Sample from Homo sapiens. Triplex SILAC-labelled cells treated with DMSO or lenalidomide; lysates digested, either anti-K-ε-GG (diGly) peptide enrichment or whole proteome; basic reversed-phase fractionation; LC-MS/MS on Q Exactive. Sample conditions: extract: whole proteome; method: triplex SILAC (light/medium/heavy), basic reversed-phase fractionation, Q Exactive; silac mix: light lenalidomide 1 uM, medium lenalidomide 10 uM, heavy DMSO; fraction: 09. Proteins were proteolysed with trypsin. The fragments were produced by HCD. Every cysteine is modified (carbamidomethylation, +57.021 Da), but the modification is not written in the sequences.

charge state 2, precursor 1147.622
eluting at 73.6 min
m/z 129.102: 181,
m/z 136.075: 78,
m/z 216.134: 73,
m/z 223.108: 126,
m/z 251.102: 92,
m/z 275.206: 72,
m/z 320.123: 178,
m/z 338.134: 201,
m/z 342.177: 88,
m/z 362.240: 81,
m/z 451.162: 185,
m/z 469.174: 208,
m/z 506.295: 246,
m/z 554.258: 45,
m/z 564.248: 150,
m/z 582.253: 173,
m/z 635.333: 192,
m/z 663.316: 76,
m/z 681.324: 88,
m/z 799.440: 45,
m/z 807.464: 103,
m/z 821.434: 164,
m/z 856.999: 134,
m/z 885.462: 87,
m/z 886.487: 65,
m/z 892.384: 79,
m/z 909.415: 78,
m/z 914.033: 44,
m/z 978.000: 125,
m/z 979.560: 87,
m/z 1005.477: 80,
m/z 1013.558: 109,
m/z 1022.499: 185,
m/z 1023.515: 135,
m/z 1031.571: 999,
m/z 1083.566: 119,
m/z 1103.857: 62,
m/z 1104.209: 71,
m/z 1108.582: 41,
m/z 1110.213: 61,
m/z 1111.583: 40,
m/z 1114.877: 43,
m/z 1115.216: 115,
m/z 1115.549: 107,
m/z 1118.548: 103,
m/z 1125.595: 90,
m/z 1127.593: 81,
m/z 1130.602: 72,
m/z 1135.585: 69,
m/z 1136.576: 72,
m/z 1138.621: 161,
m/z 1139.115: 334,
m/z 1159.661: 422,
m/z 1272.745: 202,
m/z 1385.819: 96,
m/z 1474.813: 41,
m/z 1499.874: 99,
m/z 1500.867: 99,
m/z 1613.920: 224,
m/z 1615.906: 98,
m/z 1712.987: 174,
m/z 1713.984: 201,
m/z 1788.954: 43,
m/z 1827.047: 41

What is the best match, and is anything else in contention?
SYSMIVNNLLKPISVEGSSKK
Confidence in the match: near certain, 99%

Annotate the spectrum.
275.206	y2
362.240	y3
506.295	y5
635.333	y6
821.434	y8
1031.571	y10
1159.661	y11
1272.745	y12
1385.819	y13
1499.874	y14
1613.920	y15
807.464	y15^2
1712.987	y16
856.999	y16^2
251.102	b2
338.134	b3
469.174	b4
582.253	b5
681.324	b6
909.415	b8
1022.499	b9
1135.585	b10
1788.954	b16
129.102	y1-H2O
1013.558	y10-H2O
320.123	b3-H2O
451.162	b4-H2O
564.248	b5-H2O
663.316	b6-H2O
892.384	b8-NH3
1005.477	b9-NH3
1118.548	b10-NH3
223.108	a2
1138.621	precursor-H2O^2
1139.115	precursor-NH3^2
216.134	internal-SK
342.177	internal-NNL
136.075	imm. Y
1500.867	y14 13C
1713.984	y16 13C

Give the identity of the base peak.
Ion: y10. m/z: 1031.571. Corresponds to the last 10 residues (PISVEGSSKK), charge 1+.

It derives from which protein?
Calcyclin-binding protein (CACYBP, Q9HB71), residues 124 to 144.